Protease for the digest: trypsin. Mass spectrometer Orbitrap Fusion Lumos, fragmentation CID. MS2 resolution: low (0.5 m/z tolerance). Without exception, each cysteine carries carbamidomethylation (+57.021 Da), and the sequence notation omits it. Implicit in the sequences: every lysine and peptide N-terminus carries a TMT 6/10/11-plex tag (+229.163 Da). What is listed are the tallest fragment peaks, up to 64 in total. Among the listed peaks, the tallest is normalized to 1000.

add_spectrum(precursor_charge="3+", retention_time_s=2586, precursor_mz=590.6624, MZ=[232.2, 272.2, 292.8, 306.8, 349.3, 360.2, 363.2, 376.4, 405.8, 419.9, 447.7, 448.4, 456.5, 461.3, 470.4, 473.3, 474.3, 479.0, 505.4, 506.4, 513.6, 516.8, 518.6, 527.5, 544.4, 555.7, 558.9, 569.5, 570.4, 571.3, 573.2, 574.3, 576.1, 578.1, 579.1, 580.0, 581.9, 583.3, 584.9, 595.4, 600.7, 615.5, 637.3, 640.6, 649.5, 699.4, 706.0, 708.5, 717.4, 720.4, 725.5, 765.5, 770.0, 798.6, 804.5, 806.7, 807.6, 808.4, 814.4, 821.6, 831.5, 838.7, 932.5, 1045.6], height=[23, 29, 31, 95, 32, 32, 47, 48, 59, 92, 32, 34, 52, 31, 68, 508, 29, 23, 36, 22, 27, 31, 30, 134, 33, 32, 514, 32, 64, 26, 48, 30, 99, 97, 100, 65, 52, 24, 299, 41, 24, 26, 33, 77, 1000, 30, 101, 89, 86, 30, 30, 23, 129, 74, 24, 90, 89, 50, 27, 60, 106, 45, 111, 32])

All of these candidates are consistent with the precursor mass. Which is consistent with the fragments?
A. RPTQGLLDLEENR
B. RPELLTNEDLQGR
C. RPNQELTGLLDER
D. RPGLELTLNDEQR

B
Count the b and y ions that match: 3 for A, 19 for B, 4 for C and 5 for D.

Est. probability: 0.99
Peak identities:
232.2: y2
306.8: b3²⁺
360.2: y3
419.9: b5²⁺
470.4: b6²⁺
473.3: y4
474.3: y4 M+1
527.5: b7²⁺
584.9: precursor-H2O³⁺
595.4: b3-NH3
649.5: b9²⁺
706.0: b10²⁺
708.5: b4-NH3
717.4: y6
725.5: b4
770.0: b11²⁺
798.6: b12²⁺
821.6: b5-NH3
831.5: y7
838.7: b5
932.5: y8
1045.6: y9